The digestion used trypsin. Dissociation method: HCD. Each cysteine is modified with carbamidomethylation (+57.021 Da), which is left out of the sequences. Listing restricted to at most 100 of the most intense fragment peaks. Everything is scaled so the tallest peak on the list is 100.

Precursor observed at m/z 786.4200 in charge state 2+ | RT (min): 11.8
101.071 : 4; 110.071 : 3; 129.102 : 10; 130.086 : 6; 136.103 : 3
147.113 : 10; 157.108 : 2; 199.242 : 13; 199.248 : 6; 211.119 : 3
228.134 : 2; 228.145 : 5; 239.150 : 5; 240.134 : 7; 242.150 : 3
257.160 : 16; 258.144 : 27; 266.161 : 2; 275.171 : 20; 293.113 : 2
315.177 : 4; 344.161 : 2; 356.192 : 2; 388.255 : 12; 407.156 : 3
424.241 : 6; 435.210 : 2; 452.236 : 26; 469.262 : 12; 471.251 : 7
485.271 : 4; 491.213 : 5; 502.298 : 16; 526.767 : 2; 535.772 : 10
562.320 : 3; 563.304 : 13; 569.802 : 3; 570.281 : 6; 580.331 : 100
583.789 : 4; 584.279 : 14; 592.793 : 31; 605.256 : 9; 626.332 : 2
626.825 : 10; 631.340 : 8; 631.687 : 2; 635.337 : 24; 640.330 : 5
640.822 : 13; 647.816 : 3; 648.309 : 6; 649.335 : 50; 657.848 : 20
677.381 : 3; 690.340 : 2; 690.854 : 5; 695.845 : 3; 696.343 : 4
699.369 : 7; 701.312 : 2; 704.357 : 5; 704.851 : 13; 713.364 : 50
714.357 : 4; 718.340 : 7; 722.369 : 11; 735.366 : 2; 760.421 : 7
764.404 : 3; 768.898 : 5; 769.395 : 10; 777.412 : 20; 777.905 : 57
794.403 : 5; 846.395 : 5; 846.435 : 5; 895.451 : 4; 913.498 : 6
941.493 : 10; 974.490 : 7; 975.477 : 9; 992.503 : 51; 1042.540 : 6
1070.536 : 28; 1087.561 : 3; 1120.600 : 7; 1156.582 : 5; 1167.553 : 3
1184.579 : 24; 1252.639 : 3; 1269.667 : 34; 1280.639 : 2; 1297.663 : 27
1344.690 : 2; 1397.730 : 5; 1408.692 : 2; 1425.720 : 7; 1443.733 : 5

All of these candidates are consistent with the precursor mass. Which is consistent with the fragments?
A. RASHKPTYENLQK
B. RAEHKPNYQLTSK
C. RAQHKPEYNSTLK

(A)

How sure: very high
Assigned peaks: Imm-Q 101.071 | Imm-H 110.071 | y1-H2O 129.102 | y1-NH3 130.086 | y1 147.113 | b2-NH3 211.119 | internal NL 228.134 | b2 228.145 | internal LQ 242.150 | y2-H2O 257.160 | y2-NH3 258.144 | internal HK 266.161 | y2 275.171 | internal YE 293.113 | b3 315.177 | internal NLQ 356.192 | y3 388.255 | internal YEN 407.156 | a4 424.241 | b4-NH3 435.210 | b4 452.236 | b8²⁺ 471.251 | y4-NH3 485.271 | internal PTYE 491.213 | y4 502.298 | b9-H2O²⁺ 526.767 | b9²⁺ 535.772 | b5-H2O 562.320 | b5-NH3 563.304 | b5 580.331 | b10-H2O²⁺ 583.789 | b10-NH3²⁺ 584.279 | b10²⁺ 592.793 | internal PTYEN 605.256 | y5 631.340 | b11-H2O²⁺ 640.330 | b11-NH3²⁺ 640.822 | b11²⁺ 649.335 | b6 677.381 | b12-H2O²⁺ 704.357 | b12-NH3²⁺ 704.851 | b12²⁺ 713.364 | internal PTYENL 718.340 | b7-H2O 760.421 | prec-H2O²⁺ 777.412 | prec-NH3²⁺ 777.905 | y6 794.403 | y7 895.451 | a8 913.498 | b8 941.493 | y8-H2O 974.490 | y8-NH3 975.477 | y8 992.503 | a9 1042.540 | b9 1070.536 | y9 1120.600 | a10 1156.582 | b10-NH3 1167.553 | b10 1184.579 | a11 1269.667 | b11-NH3 1280.639 | b11 1297.663 | y11 1344.690 | a12 1397.730 | b12-NH3 1408.692 | b12 1425.720